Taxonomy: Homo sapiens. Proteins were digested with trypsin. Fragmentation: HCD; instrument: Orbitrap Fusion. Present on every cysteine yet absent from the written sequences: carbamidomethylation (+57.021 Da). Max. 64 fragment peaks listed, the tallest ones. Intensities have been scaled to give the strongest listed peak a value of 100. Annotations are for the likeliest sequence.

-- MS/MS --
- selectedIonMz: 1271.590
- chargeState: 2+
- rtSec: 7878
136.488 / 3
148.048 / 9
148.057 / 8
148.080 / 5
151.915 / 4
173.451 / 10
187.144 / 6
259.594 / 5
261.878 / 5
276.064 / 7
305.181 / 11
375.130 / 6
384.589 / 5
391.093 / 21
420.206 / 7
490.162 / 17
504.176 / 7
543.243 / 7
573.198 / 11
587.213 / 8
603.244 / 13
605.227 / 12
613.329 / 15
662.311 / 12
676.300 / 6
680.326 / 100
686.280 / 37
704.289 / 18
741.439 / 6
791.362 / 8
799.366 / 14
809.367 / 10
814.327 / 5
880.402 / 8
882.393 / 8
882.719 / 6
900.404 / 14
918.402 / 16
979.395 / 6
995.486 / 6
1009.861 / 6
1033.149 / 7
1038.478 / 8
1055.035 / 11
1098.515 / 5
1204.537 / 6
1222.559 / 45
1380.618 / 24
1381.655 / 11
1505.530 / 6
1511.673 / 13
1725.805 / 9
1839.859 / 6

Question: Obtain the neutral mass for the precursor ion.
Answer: Computed: 2541.165 Da. Method: (m/z − 1.00728) × 2.

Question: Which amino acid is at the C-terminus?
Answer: Residue: lysine (K).

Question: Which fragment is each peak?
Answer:
y3 305.181
y4 420.206
y6 680.326
y7 809.367
y8 880.402
y10 1038.478
y12 1222.559
y13++ 662.311
y14 1380.618
y15 1511.673
y17 1725.805
b5 605.227
b6 704.289
y7-H2O 791.362
y12-H2O 1204.537
y21-NH3++ 1098.515
b5-H2O 587.213
b6-H2O 686.280
b7-H2O 799.366
b8-H2O 900.404
a2 187.144
a6 676.300
internal-DC 276.064
internal-DCD 391.093
internal-DCDV 490.162
internal-IDCD 504.176
internal-PSGTAE 543.243

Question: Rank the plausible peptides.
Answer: TIDCDVITLMGTPSGTAEPYDGTK (99%)

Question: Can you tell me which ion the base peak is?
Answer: Identity of m/z 680.326: y6 - the last 6 residues (PYDGTK), charge 1+.

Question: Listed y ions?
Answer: y3, y4, y6, y7, y8, y10, y12, y13, y14, y15 and y17.

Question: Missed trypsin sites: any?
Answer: No, none.